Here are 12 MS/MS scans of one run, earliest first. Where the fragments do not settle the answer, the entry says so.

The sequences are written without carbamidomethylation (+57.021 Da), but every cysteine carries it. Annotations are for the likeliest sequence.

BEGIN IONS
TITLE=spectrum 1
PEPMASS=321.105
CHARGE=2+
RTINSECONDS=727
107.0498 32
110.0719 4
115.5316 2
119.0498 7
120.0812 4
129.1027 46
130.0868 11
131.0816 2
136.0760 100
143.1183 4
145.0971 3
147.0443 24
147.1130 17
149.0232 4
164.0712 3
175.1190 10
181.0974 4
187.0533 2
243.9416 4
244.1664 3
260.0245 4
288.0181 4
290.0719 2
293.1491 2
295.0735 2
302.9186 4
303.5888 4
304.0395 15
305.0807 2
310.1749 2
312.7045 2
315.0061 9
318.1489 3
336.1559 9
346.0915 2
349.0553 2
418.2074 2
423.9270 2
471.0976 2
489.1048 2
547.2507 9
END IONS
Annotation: none made
Shortlist: unidentified

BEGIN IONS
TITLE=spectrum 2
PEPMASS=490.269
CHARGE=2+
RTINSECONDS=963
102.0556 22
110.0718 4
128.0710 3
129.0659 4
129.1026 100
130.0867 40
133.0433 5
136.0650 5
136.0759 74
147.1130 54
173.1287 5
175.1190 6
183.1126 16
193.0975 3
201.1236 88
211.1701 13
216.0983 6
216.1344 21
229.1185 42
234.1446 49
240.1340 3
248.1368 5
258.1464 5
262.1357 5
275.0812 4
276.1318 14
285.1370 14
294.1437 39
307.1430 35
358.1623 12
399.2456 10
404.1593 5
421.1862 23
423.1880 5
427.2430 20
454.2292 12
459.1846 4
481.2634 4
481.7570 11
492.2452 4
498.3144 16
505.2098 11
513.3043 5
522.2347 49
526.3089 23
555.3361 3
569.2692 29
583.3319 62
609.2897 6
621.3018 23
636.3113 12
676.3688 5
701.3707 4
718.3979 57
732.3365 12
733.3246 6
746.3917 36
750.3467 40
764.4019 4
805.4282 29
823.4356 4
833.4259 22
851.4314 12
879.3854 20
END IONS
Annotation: 147.11 = y1 +K | 234.14 = y2 +S | 454.23 = y4 +GY | 823.44 = y8 | 427.24 = b4 | 526.31 = b5 +V | 583.33 = b6 +G | 746.39 = b7 +Y | 833.43 = b8 +S | 129.10 = y1-H2O | 130.09 = y1-NH3 | 216.13 = y2-H2O | 805.43 = y8-H2O | 399.25 = a4 | 498.31 = a5 | 555.34 = a6 | 718.40 = a7 | 481.26 = prec-H2O++ | 481.76 = prec-NH3++ | 136.08 = imm Y
Shortlist:
1) RGNVVGYSK	90%
Chemical formula: C42H70N14O13; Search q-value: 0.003; Residues whose order the peaks leave open: G2-V4
Likely co-fragmented peptide: VEEVTNCK, charge 2, m/z 489.73; its peaks: 229.12 = b2 | 307.14 = y2 | 358.16 = b3 | 421.19 = y3 | 522.23 = y4 | 621.30 = y5 | 750.35 = y6 | 879.39 = y7

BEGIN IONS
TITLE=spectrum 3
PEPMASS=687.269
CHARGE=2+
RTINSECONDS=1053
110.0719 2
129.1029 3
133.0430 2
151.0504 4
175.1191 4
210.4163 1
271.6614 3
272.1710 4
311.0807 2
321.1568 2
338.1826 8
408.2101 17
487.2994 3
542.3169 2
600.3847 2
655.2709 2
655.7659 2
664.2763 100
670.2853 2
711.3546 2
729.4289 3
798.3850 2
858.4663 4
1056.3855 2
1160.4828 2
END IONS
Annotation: none made
Shortlist: unknown

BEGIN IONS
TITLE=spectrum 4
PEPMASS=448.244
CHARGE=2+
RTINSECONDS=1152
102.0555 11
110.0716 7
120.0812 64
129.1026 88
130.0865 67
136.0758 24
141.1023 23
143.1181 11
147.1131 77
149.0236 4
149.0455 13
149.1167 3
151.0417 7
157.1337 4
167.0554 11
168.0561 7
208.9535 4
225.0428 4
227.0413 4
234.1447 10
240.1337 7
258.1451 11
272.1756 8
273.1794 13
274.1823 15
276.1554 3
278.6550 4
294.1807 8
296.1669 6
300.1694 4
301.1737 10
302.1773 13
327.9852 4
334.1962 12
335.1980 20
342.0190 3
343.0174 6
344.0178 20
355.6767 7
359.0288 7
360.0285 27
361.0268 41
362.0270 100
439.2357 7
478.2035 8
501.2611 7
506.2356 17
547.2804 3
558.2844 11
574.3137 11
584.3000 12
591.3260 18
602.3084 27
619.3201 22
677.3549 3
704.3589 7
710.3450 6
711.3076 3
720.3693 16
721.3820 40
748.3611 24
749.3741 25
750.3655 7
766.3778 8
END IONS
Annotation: none made
Shortlist: unassigned

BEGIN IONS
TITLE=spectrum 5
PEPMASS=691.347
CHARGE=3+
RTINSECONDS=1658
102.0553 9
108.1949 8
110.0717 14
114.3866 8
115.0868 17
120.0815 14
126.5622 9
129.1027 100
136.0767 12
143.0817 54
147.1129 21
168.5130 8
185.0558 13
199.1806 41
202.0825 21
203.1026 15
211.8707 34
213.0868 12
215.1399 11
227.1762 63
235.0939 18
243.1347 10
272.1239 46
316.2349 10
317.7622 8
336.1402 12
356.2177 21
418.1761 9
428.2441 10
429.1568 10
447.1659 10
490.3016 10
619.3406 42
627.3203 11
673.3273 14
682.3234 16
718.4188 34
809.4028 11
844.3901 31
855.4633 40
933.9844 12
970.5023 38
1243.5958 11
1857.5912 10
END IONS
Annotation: none made
Shortlist: unknown

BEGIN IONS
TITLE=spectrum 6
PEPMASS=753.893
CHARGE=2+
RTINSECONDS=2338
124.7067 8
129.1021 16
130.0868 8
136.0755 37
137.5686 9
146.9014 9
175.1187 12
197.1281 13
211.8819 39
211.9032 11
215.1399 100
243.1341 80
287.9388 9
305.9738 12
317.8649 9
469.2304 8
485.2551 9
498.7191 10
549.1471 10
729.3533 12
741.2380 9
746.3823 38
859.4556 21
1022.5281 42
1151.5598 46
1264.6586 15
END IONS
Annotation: 746.38 = y6 | 859.46 = y7 +I | 1022.53 = y8 +Y | 1151.56 = y9 +E | 1264.66 = y10 +I | 243.13 = b2 +EI | 485.26 = b4 +IE | 129.10 = y1-H2O | 130.09 = y1-NH3 | 729.35 = y6-NH3 | 215.14 = a2 | 136.08 = imm Y
Shortlist:
1) EIIEYINNNKEK	90%
Chemical formula: C66H107N17O23; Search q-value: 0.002; Residues whose order the peaks leave open: E1-I2, N7-K12

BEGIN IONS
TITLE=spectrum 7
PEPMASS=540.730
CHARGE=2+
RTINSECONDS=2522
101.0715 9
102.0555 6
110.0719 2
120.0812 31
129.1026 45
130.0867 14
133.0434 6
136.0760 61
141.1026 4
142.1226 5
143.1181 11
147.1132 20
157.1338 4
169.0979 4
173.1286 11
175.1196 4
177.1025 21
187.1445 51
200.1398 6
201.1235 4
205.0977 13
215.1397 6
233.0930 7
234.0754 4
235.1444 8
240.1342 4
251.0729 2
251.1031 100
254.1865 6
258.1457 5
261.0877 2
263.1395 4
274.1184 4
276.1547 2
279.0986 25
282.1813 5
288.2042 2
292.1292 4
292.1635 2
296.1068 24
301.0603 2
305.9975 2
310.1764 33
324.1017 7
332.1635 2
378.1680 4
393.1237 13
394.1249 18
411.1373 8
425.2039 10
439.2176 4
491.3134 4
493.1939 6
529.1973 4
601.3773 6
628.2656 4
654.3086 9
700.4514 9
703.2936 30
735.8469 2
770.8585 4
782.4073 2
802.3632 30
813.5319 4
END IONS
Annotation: 147.11 = y1 +K | 310.18 = y2 +Y | 425.20 = y3 +D | 703.29 = y5 +YD | 802.36 = y6 +V | 279.10 = b2 +DY | 378.17 = b3 +V | 129.10 = y1-H2O | 130.09 = y1-NH3 | 292.16 = y2-H2O | 261.09 = b2-H2O | 251.10 = a2 | 235.14 = internal YV-CO | 263.14 = internal YV | 394.12 = internal YDD | 493.19 = internal VYDD | 136.08 = imm Y
Shortlist:
1) DYVYDDYK	75%

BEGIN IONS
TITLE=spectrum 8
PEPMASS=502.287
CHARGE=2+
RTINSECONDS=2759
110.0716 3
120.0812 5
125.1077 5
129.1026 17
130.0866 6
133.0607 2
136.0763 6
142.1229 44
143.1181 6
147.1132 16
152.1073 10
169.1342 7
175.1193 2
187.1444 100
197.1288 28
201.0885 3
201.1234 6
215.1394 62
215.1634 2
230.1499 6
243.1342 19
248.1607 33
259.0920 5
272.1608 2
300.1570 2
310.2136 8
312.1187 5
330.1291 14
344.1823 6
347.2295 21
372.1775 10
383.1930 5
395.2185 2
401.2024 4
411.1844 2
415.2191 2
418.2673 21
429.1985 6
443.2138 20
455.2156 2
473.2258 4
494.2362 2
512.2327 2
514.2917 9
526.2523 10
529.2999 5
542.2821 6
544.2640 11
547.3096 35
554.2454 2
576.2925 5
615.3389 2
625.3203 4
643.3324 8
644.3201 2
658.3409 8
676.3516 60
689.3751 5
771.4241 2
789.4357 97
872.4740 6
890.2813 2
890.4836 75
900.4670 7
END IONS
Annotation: 147.11 = y1 +K | 547.31 = y5 | 789.44 = y7 +EI | 395.22 = y7++ | 890.48 = y8 +T | 215.14 = b2 +LT | 344.18 = b3 +E | 615.34 = b6 +ISA | 129.10 = y1-H2O | 130.09 = y1-NH3 | 529.30 = y5-H2O | 771.42 = y7-H2O | 872.47 = y8-H2O | 197.13 = b2-H2O | 187.14 = a2 | 201.09 = internal AE | 201.12 = internal IS | 243.13 = internal EI | 272.16 = internal ISA | 401.20 = internal EISA
Shortlist:
1) LTEISAEIK	90%
Chemical formula: C44H78N10O16; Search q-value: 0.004; Residues whose order the peaks leave open: S5-A6, E7-I8

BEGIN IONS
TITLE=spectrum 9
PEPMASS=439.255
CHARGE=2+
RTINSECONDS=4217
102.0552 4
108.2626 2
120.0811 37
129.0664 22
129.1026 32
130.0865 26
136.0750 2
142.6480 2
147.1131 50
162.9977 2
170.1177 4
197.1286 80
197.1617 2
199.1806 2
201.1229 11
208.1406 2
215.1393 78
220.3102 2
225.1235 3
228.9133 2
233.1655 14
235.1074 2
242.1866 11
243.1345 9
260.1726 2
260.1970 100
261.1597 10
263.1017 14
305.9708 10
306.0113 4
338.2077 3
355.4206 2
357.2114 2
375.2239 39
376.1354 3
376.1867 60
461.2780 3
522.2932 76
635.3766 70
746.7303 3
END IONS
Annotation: 147.11 = y1 +K | 260.20 = y2 +I | 375.22 = y3 +D | 522.29 = y4 +F | 635.38 = y5 +L | 243.13 = b2 +EI | 129.10 = y1-H2O | 130.09 = y1-NH3 | 242.19 = y2-H2O | 357.21 = y3-H2O | 225.12 = b2-H2O | 338.21 = b3-H2O | 102.06 = a1 | 215.14 = a2 | 233.17 = internal LF-CO | 235.11 = internal FD-CO | 261.16 = internal LF | 263.10 = internal FD | 376.19 = internal LFD | 120.08 = imm F
Shortlist:
1) EILFDIK	65%
2) EILFDLK	30%
The sequence fits with Ile and with Leu.

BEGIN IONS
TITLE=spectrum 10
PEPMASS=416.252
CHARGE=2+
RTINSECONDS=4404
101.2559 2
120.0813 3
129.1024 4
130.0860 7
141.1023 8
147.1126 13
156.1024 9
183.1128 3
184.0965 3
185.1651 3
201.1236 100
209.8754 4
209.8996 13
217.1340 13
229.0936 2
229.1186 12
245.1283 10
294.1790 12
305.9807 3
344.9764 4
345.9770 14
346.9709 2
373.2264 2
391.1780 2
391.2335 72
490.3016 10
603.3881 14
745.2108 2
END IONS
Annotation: 147.11 = y1 +K | 294.18 = y2 +F | 391.23 = y3 +P | 490.30 = y4 +V | 603.39 = y5 +L | 229.12 = b2 +DI | 129.10 = y1-H2O | 130.09 = y1-NH3 | 201.12 = a2 | 217.13 = internal PF-CO | 245.13 = internal PF | 120.08 = imm F
Shortlist:
1) DILVPFK	95%
Chemical formula: C41H66N8O10; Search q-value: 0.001; Residues whose order the peaks leave open: D1-I2

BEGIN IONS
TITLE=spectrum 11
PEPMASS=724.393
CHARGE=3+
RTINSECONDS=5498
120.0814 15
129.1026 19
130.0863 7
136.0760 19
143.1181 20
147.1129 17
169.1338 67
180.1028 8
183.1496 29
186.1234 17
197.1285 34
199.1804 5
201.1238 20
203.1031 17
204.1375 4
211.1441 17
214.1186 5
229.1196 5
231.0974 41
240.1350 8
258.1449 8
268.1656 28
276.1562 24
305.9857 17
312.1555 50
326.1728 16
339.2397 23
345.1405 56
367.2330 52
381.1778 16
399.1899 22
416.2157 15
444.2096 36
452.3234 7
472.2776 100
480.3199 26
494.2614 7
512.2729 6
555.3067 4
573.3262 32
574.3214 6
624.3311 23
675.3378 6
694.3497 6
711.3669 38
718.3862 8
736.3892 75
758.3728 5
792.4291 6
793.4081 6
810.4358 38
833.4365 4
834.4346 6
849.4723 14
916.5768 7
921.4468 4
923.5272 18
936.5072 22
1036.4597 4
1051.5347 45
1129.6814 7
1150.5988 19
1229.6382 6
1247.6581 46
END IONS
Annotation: none made
Shortlist: no reliable match
Seems to contain ions of: TENVPIGVLPVDSIYTPVEK, charge 3, m/z 724.06; its peaks: 147.11 = y1 | 231.10 = b2 | 276.16 = y2 | 345.14 = b3 | 444.21 = b4 | 472.28 = y4 | 573.33 = y5 | 711.37 = b7 | 736.39 = y6 | 810.44 = b8 | 849.47 = y7 | 936.51 = y8 | 1051.53 = y9 | 1150.60 = y10 | 1247.66 = y11

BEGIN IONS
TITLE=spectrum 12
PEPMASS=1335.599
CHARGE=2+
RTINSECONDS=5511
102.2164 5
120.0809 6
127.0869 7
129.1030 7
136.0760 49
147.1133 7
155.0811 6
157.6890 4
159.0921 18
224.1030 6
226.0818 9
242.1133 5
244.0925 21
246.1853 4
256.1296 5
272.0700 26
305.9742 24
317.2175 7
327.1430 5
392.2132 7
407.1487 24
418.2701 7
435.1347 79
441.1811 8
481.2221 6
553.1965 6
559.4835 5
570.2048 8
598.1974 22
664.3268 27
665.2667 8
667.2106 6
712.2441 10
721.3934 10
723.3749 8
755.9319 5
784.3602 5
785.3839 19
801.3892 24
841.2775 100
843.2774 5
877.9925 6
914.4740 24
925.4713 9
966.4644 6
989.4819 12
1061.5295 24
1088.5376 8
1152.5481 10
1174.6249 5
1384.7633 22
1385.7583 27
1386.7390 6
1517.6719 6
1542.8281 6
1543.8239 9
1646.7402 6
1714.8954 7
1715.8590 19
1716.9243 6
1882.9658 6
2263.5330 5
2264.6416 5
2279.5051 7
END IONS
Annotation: 147.11 = y1 +K | 246.19 = y2 +V | 317.22 = y3 +A | 418.27 = y4 +T | 785.38 = y7 +GM(+15.99)Y | 989.48 = y9 +GF | 1152.55 = y10 +Y | 155.08 = b2 +GP | 242.11 = b3 +S | 129.10 = y1-H2O | 721.39 = y7-CH4SO | 1088.54 = y10-CH4SO | 1646.74 = y15-CH4SO | 224.10 = b3-H2O | 481.22 = b5-H2O | 127.09 = a2 | 120.08 = imm F | 136.08 = imm Y | 159.09 = imm W
Shortlist:
1) GPSWANSLFEDNAEYGFGM(+15.99)YTAVK	90%
Chemical formula: C121H168N28O39S; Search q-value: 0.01; Residues whose order the peaks leave open: G1-P2, W4-E14, G16-F17, G18-Y20

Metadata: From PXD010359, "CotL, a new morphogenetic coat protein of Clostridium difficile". The sample originates from Clostridioides difficile 630. The sample: strain: 630; material: spores; extract: total spore proteins, urea 8 M. Enzymatic digestion was performed using trypsin. Recorded with HCD fragmentation (instrument: Q Exactive HF).